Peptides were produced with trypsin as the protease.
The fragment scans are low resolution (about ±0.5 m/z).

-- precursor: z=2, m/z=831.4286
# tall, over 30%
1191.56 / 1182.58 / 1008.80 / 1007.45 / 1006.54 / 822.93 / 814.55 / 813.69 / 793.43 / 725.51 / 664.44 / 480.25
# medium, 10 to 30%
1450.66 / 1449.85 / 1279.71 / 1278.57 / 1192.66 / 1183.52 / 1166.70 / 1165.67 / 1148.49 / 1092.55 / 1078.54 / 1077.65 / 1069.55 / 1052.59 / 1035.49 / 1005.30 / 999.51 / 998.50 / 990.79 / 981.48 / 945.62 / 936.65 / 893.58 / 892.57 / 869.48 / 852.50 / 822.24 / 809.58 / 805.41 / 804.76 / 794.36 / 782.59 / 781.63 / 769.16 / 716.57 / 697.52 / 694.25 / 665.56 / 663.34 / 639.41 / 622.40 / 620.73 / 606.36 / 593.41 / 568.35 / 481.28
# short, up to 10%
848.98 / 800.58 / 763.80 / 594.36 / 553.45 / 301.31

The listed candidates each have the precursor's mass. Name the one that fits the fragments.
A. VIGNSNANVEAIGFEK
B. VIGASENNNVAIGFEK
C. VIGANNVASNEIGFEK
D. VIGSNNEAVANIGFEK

The answer is VIGNSNANVEAIGFEK, option A. Matched b and y ion counts: 17 for A, 11 for B, 7 for C and 9 for D.

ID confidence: 0.99
Ions assigned: 480.25 (y4), 481.28 (y4 iso1), 568.35 (b6-NH3), 593.41 (y5), 594.36 (y5 iso1), 639.41 (b7-NH3), 664.44 (y6), 665.56 (y6 iso1), 725.51 (y14++), 793.43 (y7), 794.36 (y7 iso1), 852.50 (b9-NH3), 869.48 (b9), 892.57 (y8), 893.58 (y8 iso1), 981.48 (b10-NH3), 998.50 (b10), 1006.54 (y9), 1007.45 (y9 iso1), 1052.59 (b11-NH3), 1069.55 (b11), 1077.65 (y10), 1078.54 (y10 iso1), 1165.67 (b12-NH3), 1166.70 (b12-NH3 iso1), 1182.58 (b12), 1183.52 (b12 iso1), 1191.56 (y11), 1192.66 (y11 iso1), 1278.57 (y12), 1279.71 (y12 iso1), 1449.85 (y14), 1450.66 (y14 iso1)